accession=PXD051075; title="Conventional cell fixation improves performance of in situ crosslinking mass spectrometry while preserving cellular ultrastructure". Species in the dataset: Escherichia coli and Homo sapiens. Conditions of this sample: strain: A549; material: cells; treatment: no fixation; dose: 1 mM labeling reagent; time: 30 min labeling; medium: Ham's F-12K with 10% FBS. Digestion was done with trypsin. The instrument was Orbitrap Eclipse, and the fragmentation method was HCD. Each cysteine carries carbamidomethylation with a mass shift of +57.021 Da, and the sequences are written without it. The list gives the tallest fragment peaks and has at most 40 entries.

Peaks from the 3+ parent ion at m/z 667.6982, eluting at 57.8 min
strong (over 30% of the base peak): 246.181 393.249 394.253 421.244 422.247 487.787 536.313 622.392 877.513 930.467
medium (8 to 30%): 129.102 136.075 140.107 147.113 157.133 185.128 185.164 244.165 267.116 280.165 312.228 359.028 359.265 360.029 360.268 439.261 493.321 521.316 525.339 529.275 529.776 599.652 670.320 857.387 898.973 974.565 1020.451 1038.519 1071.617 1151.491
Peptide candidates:
  NKPGPYSSVPPPSAPPPK[Propionyl]K	very low
Measured neutral mass: 2000.073 Da
Fragment annotation:
ion	m/z
y1-H2O+	129.102
immonium Y	136.075
y1+	147.113
y8++	439.261
y9++	487.787
y4+	525.339
y10++	536.313
y5+	622.392
y8+	877.513
b9+	930.467
y9+	974.565
y10+	1071.617